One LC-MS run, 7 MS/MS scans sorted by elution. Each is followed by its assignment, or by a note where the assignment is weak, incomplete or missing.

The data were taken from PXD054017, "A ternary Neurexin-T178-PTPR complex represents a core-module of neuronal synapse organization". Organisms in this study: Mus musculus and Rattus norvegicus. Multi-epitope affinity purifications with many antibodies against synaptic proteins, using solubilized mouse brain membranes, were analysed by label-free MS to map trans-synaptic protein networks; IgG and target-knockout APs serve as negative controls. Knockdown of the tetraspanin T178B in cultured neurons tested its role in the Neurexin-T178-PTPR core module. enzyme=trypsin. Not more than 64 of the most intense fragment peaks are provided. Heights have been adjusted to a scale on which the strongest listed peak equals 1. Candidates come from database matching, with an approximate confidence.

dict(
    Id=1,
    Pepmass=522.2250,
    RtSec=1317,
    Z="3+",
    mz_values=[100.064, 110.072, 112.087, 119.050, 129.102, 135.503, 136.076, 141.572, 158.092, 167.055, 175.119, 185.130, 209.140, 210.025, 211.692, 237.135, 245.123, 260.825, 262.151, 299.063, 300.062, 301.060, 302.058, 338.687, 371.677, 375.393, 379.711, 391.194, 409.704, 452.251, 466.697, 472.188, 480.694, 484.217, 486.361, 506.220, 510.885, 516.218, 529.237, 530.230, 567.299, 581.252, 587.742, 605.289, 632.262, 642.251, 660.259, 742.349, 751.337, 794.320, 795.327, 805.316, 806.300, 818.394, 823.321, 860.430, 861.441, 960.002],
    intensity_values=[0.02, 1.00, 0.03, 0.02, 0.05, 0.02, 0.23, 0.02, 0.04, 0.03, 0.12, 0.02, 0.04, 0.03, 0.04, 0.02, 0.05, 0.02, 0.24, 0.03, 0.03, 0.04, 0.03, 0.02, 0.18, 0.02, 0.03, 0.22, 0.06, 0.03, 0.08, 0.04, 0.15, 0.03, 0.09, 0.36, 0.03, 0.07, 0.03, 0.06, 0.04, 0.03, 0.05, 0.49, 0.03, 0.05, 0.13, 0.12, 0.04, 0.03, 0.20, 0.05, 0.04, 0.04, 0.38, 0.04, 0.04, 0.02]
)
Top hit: N[Deamidated]RDEGSYHVDESR
Probability: 98%
Calculated mass: 1563.6550 Da; Mass error: -1.2 ppm; Explained intensity: 79%
Matched peaks:
110.07 immonium H
605.29 y5
823.32 b7
506.22 y4
262.15 y2
136.08 immonium Y
391.19 y3
795.33 a7
371.68 y6++
480.69 b8++
660.26 b6
742.35 y6
175.12 y1
516.22 precursor-H2O+++
530.23 b9++
642.25 b6-H2O
587.74 b10++
805.32 b7-H2O
245.12 y2-NH3
806.30 b7-NH3
209.14 internal HV-CO
158.09 y1-NH3
632.26 a6
112.09 immonium R-NH3
237.14 internal HV

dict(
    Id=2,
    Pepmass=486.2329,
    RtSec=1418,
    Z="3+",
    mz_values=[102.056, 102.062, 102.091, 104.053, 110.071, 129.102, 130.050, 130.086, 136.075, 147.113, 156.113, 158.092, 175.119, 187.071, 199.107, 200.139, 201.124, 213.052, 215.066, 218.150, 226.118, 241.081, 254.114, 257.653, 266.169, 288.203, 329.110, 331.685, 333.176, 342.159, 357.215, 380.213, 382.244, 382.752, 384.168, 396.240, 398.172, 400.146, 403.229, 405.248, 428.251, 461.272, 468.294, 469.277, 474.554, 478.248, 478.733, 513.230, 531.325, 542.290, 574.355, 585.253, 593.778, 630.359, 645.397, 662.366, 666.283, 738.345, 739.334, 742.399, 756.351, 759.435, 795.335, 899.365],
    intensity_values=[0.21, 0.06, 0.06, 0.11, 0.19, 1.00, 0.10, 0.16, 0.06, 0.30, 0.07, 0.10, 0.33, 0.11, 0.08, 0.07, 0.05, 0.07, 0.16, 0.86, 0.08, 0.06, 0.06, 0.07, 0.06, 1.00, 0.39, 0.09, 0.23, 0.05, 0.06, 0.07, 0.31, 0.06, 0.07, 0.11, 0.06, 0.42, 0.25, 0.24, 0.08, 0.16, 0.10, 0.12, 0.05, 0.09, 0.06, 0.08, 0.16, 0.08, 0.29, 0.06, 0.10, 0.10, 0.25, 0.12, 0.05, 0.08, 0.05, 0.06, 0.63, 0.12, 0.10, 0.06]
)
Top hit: no confident match

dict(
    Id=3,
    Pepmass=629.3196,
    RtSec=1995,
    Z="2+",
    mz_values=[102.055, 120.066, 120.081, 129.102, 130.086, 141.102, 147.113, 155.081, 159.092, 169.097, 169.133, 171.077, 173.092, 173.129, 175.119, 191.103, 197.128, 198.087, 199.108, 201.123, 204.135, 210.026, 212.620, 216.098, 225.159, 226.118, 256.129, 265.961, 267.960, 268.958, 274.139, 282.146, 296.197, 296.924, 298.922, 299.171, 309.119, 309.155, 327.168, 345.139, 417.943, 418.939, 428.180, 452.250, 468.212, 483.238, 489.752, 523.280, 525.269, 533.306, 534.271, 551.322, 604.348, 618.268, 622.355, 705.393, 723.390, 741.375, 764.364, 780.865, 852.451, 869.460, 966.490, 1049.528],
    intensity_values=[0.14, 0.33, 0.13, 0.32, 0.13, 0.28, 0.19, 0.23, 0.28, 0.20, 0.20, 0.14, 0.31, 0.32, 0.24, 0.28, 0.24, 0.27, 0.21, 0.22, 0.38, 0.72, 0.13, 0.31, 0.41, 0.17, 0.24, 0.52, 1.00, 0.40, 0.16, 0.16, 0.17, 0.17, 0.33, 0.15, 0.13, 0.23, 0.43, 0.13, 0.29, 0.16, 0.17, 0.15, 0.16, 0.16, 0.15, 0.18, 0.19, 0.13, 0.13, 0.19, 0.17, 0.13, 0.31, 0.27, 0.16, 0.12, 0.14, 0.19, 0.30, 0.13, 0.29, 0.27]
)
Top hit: APGTPVVTENTAT
Probability: 99%
Calculated mass: 1256.6248 Da; Mass error: -0.2 ppm; Explained intensity: 35%
Matched peaks:
327.17 b4
120.07 y1
173.09 y2-H2O
622.36 b7
852.45 b9
966.49 b10
141.10 a2
191.10 y2
1049.53 b11-H2O
705.39 b8-H2O
256.13 internal PGT
309.16 b4-H2O
169.10 b2
551.32 internal PGTPVV
523.28 b6
296.20 internal PVV
226.12 b3
604.35 b7-H2O
274.14 y3-H2O
452.25 internal PGTPV
299.17 a4
102.06 y1-H2O
618.27 y6-H2O
345.14 internal TEN

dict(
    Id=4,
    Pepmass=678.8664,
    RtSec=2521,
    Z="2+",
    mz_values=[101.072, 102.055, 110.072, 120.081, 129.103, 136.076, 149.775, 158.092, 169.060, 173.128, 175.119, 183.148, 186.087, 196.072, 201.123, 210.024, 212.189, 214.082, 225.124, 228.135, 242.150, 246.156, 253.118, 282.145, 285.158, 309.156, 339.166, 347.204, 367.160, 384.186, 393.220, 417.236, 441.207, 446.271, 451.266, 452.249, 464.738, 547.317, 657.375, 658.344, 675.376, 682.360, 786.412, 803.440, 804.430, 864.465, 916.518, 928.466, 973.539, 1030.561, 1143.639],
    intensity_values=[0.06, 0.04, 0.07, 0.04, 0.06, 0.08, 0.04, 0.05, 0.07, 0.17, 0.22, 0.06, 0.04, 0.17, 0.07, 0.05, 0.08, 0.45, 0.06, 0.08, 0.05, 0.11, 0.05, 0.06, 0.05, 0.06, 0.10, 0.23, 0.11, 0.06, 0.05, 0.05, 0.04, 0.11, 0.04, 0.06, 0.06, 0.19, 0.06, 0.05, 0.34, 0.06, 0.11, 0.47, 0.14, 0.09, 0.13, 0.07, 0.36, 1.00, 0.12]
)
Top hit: GS[Dehydrated]SLGGLQQTVTAR
Probability: 45%
Alternatives: GSS[Dehydrated]LGGLQQTVTAR - 40%
Matched peaks for the first candidate:
1030.56 y10
803.44 y7
214.08 b3
973.54 y9
675.38 y6
347.20 y3
175.12 y1
547.32 y5
196.07 b3-H2O
173.13 internal SL-CO
916.52 y8
1143.64 y11
786.41 y7-NH3
246.16 y2
446.27 y4
228.14 internal LGG
201.12 internal SL
101.07 immonium Q
384.19 b5
309.16 b4-H2O
682.36 b8
657.38 y6-H2O
658.34 y6-NH3
393.22 y7-H2O++
158.09 y1-NH3
242.15 internal LQ
186.09 a3
441.21 b6

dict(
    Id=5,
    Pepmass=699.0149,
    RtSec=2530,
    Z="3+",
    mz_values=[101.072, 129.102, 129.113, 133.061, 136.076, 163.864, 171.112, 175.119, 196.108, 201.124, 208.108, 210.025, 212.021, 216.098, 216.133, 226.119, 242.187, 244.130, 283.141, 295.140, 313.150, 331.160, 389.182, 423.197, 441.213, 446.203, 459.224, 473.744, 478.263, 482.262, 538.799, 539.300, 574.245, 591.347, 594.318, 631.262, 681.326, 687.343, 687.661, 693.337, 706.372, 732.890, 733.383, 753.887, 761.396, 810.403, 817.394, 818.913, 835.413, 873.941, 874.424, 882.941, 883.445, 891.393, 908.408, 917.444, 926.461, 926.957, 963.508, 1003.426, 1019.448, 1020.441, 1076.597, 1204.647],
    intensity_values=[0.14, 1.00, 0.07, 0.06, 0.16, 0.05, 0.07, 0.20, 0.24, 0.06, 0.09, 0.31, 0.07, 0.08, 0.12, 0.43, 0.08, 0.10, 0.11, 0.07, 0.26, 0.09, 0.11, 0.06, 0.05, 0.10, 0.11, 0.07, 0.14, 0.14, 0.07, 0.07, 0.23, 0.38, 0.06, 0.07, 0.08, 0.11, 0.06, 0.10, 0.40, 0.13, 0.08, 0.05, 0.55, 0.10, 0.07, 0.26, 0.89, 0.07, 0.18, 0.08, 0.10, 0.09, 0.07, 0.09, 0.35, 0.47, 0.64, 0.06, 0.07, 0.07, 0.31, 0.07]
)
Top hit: [Formyl]-SKSQDGPYQIKEDITTTR
Probability: 90%
Calculated mass: 2094.0229 Da; Mass error: -0.0 ppm; Explained intensity: 75%
Matched peaks:
835.41 y7
963.51 y8
761.40 y13++
926.96 y16++ isotope
226.12 b2-H2O
706.37 y6
591.35 y5
926.46 y16++
1076.60 y9
818.91 y14++
313.15 b3-H2O
574.25 b5
175.12 y1
874.42 y15-NH3++
136.08 immonium Y
101.07 immonium Q
482.26 y8++
478.26 y4
732.89 y12++
216.13 a2
389.18 internal PYQ
459.22 b4
693.34 precursor-NH3+++
446.20 b8++
244.13 b2
883.45 y15++ isotope
810.40 y14-NH3++
917.44 y16-H2O++
891.39 b8
331.16 b3
882.94 y15++
216.10 internal SQ
242.19 internal IK
873.94 y15-H2O++
1204.65 y10
631.26 b6
817.39 y7-H2O
539.30 y9++ isotope
129.11 immonium R
538.80 y9++
1019.45 b9
473.74 y8-NH3++
594.32 y10-NH3++
441.21 b4-H2O

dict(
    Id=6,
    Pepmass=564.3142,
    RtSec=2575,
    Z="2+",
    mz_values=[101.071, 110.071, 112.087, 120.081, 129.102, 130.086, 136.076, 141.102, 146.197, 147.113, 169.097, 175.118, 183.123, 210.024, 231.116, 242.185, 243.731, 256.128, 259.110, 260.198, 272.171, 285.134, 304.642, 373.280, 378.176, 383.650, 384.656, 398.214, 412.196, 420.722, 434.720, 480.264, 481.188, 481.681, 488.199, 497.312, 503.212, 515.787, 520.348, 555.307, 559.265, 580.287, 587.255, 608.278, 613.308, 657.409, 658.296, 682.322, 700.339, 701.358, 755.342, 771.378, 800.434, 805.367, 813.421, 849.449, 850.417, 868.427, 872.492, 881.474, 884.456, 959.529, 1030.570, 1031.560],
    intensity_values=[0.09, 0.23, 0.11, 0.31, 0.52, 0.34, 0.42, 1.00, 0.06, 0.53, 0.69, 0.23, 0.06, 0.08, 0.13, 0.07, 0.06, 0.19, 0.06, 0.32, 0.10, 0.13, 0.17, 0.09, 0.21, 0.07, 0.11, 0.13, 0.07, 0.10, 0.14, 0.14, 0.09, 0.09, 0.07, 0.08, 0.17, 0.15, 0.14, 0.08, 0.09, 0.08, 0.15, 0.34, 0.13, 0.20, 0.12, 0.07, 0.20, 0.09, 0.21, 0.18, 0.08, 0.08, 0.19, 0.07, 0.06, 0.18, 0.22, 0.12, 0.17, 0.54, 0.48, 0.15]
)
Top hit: PASSQHFLLK
Probability: 99%
Calculated mass: 1126.6135 Da; Mass error: +0.3 ppm; Explained intensity: 65%; Protein: Leucine-rich repeat and fibronectin type-III domain-containing protein 4 (Lrfn4, D4ABX8)
Matched peaks:
141.10 a2
169.10 b2
959.53 y8
147.11 y1
129.10 y1-H2O
1030.57 y9
608.28 b6
130.09 y1-NH3
260.20 y2
120.08 immonium F
110.07 immonium H
872.49 y7
378.18 b7++
755.34 b7
657.41 y5
256.13 b3
868.43 b8
304.64 b6++
515.79 y9++
480.26 y8++
520.35 y4
434.72 b8++
285.13 internal HF
373.28 y3
101.07 immonium Q
555.31 precursor-H2O++
242.19 y2-H2O
850.42 b8-H2O

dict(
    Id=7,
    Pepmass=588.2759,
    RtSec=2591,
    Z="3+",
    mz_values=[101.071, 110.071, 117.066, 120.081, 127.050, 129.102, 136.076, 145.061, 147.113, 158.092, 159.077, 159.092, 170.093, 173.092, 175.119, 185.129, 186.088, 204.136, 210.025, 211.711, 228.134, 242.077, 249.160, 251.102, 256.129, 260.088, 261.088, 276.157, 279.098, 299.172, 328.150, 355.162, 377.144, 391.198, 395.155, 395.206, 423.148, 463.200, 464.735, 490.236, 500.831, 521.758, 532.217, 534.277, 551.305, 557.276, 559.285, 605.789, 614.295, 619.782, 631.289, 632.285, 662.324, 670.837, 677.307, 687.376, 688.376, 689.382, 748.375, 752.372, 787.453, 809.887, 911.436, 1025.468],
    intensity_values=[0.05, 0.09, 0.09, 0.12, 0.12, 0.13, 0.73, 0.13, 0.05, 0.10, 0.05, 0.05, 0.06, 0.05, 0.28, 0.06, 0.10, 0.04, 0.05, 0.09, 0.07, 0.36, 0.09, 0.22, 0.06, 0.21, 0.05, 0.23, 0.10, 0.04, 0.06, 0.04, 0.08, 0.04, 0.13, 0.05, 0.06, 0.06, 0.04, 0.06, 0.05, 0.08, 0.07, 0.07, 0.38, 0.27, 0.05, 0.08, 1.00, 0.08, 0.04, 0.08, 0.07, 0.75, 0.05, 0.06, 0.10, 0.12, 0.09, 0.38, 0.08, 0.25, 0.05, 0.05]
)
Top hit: GSDYINANYVDGYRR
Probability: 99%
Calculated mass: 1761.8071 Da; Mass error: -0.7 ppm; Explained intensity: 75%
Matched peaks:
614.30 y10++
670.84 y11++
136.08 immonium Y
752.37 y12++
551.31 y4
242.08 b3-H2O
175.12 y1
557.28 y9++
809.89 y13++
276.16 y4++
251.10 internal DY-CO
260.09 b3
145.06 b2
395.16 a4
127.05 b2-H2O
158.09 y1-NH3
279.10 internal DY
186.09 internal NA
117.07 a2
748.38 y6-NH3
521.76 y8++
605.79 y10-NH3++
534.28 y4-NH3
228.13 internal IN
662.32 y11-NH3++
423.15 b4
911.44 y7-NH3
299.17 internal INA
391.20 internal YIN
464.74 y7++